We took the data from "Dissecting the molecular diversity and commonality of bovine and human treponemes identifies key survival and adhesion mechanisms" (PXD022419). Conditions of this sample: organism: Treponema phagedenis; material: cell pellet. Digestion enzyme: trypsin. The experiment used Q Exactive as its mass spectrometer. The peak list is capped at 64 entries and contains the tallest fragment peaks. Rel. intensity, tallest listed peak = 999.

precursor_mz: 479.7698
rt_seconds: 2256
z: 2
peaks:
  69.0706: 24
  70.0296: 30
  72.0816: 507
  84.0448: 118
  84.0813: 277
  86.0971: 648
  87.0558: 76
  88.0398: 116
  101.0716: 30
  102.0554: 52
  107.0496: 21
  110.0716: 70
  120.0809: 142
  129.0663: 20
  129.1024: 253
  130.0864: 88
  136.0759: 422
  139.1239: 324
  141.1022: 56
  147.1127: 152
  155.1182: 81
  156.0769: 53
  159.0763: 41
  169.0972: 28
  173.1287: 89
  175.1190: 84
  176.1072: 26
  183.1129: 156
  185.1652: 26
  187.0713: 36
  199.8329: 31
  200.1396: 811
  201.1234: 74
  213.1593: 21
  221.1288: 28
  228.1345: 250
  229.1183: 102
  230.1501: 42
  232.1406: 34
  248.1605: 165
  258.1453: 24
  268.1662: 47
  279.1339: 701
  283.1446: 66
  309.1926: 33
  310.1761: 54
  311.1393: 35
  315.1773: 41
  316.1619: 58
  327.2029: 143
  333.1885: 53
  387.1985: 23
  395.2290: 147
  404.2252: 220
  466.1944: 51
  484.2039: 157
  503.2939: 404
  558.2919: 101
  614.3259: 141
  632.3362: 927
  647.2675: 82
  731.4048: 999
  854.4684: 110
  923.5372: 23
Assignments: 175.1190: y1 +R; 232.1406: y2 +G; 333.1885: y3 +T; 404.2252: y4 +A; 503.2939: y5 +V; 632.3362: y6 +E; 731.4048: y7 +V; 228.1345: b2 +NL; 327.2029: b3 +V; 315.1773: y3-H2O; 316.1619: y3-NH3; 387.1985: y4-NH3; 614.3259: y6-H2O; 309.1926: b3-H2O; 310.1761: b3-NH3; 87.0558: a1; 200.1396: a2; 159.0763: internal-TG; 185.1652: internal-LV-CO; 201.1234: internal-VE-CO; 213.1593: internal-LV; 229.1183: internal-VE; 72.0816: imm(V); 84.0448: imm(E-H2O); 86.0971: imm(L/I); 102.0554: imm(E)
Putative IDs:
1. NLVEVATGR (confidence 99%)
PTMs: none
Molecular formula: C40H71N13O14
Share of listed intensity explained: 58%
Cleavages seen: 7 of 8
Protein: Ion-translocating oxidoreductase complex subunit C (rnfC, A0A0B7GX01)
Neutral mass: 957.525 Da